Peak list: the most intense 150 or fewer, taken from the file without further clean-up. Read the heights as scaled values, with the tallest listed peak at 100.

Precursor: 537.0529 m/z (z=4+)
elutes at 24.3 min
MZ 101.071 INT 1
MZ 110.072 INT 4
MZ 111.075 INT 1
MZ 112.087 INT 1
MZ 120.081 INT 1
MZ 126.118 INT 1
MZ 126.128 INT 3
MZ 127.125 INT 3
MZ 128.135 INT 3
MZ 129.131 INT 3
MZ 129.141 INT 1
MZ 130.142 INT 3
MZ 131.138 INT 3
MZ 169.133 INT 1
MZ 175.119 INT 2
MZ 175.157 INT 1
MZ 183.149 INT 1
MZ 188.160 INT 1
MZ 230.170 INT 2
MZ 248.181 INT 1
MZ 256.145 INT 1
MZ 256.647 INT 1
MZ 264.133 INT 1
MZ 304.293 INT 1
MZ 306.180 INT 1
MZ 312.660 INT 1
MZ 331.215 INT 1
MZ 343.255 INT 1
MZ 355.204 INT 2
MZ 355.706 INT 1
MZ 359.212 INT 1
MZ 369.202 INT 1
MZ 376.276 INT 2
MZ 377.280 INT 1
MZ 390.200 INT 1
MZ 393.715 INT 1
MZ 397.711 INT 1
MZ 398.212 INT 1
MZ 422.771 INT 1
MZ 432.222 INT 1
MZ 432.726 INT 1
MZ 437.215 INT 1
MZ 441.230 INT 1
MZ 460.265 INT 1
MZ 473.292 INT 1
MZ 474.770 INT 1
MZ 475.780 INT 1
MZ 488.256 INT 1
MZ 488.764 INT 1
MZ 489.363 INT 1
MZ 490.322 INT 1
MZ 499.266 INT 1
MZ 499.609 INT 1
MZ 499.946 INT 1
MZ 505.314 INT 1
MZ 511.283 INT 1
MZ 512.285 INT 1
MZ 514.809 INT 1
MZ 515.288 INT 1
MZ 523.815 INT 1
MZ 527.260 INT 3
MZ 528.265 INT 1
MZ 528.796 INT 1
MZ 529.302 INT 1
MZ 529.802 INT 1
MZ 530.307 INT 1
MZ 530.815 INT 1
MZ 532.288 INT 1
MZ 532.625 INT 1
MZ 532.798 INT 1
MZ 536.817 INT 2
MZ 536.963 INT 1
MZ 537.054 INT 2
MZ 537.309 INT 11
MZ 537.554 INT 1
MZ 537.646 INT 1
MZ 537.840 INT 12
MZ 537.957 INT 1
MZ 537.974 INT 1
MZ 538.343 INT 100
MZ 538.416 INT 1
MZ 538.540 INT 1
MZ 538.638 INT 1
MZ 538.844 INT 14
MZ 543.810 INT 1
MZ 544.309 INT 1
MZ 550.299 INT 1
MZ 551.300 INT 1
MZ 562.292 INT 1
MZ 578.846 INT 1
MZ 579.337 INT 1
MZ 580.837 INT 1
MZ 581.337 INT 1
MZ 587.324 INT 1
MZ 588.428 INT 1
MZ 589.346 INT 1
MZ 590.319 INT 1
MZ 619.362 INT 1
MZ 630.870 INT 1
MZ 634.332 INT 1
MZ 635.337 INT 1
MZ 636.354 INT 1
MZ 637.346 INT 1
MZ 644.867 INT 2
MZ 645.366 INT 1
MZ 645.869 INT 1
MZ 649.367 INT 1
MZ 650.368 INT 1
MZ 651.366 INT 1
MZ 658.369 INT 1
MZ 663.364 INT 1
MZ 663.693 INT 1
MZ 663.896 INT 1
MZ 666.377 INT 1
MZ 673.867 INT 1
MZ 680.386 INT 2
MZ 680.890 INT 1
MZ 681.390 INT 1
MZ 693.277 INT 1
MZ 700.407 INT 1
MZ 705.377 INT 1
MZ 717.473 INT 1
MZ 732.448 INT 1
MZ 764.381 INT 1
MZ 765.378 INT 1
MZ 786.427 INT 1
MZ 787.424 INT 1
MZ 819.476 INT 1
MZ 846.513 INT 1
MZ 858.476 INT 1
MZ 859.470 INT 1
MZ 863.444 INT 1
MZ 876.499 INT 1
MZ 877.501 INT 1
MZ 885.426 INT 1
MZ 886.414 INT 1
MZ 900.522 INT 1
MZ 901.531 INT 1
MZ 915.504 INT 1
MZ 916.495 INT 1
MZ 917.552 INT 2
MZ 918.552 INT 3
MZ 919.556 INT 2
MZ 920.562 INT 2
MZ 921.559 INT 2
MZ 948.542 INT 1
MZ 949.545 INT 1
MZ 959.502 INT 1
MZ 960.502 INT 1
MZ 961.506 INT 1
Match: [+229.1629]-K[+229.1629]QETTNQAHVLFDR, probability 99%
Mods: a TMT 6/10/11-plex tag on the N-terminus and a TMT 6/10/11-plex tag on K1
Elemental formula: C88[13C]8H155N25[15N]2O28
Calculated monoisotopic mass: 2144.1744 Da
Error: +3.8 ppm
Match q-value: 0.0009
Protein's organism: Rattus norvegicus
Neutral mass: 2144.182 Da
Annotated peaks: 110.072 immonium H, 128.135 reporter, 130.142 reporter, 131.138 reporter, 129.131 reporter, 126.128 reporter, 127.125 reporter, 230.170 whole tag, 175.119 y1, 644.867 b7++, 537.054 prec++++, 680.386 b8++, 649.367 y5, 550.299 y4, 680.890 b8++ M+1, 580.837 b6++, 645.366 b7++ M+1, 786.427 y6, 551.300 y4 M+1, 650.368 y5 M+1, 393.715 y6++, 581.337 b6++ M+1, 437.215 y3, 532.288 y4-H2O, 499.946 b9+++ M+1, 101.071 immonium Q, 473.292 b4++, 681.390 b8++ M+2, 787.424 y6 M+1, 523.815 b5++, 111.075 immonium H M+1, 636.354 b7-NH3++, 645.869 b7++ M+2, 499.609 b9+++, 514.809 b5-H2O++, 112.087 immonium R-NH3, 532.798 prec-NH3++++, 120.081 immonium F, 126.118 reporter, 651.366 y5 M+2, 129.141 reporter, 422.771 b3++

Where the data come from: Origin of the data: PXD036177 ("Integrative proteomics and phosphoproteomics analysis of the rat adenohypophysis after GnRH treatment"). Species sampled: Rattus norvegicus. Recorded for this sample: material: adenohypophysis; multiplexed conditions: negative control and GnRH (gonadorelin) treated. For digestion, trypsin was used. Setup: Q Exactive HF, HCD.